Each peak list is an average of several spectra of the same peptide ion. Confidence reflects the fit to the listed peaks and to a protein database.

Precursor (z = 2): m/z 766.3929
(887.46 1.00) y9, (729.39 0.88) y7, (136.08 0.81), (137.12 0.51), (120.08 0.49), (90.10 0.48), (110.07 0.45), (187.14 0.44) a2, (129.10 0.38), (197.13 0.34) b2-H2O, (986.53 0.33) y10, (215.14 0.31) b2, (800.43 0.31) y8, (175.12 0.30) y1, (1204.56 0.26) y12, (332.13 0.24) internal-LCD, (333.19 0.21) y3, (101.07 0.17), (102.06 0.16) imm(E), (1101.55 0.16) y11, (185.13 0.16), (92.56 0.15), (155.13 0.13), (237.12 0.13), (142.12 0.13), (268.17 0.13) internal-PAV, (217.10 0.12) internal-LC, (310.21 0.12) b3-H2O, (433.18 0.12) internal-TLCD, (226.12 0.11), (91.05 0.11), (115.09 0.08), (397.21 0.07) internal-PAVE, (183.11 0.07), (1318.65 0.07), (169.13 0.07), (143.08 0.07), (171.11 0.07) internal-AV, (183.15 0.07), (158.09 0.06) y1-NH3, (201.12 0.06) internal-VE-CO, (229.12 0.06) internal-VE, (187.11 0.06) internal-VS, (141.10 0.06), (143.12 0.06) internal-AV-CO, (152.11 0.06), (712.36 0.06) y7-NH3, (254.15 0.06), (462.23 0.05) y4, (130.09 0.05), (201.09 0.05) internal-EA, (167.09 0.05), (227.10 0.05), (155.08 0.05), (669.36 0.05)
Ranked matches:
* LTLCDVSAPAVEASR, probability 99%
Modifications: none
Elemental formula: C64H110N18O23S
Calculated monoisotopic mass: 1530.7712 Da
Explained intensity: 54%
Bond coverage: 10 of 14
Protein's organism: Escherichia coli
Residues whose order the peaks leave open: L1-T2, P9-V11, A13-S14

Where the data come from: Derived from Escherichia coli. Fragment ions were generated by HCD.